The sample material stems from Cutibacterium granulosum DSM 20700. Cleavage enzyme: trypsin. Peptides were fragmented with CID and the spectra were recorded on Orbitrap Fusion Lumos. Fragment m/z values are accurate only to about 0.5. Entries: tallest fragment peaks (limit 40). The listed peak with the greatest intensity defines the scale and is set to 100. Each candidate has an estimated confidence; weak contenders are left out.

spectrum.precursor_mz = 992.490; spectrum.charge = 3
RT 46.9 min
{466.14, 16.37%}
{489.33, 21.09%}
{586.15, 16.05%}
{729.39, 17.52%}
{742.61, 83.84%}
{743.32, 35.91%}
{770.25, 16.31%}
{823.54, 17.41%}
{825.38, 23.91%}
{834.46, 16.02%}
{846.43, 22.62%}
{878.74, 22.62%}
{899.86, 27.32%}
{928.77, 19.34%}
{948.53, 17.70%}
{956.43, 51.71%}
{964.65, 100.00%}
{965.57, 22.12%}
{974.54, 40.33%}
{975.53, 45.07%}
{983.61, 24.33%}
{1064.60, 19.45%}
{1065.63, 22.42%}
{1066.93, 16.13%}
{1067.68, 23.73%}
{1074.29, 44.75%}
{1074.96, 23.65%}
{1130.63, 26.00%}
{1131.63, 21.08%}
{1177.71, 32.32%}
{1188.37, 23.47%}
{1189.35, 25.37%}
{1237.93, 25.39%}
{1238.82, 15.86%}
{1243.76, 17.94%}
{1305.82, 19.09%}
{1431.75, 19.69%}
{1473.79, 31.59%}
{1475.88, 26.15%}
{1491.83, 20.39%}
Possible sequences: {"SSYYVDIHVIQSVPPSNVN(+0.98)RDDTGSPK": "very low", "SSYYVDIHVIQSVPPSN(+0.98)VNRDDTGSPK": "very low", "SSYYVDIHVIQSVPPSNVNRDDTGSPK isolated at M+1": "very low"}
Annotation, assuming the first:
y14(2+)	742.61
y18(2+)	956.43
y20(2+)	1074.29
b10	1177.71
b13-18	1473.79
y17(2+)	899.86
y20-18(2+)	1065.63
y5	489.33
b13	1491.83
b9	1064.60
b11	1305.82
b15-18(2+)	834.46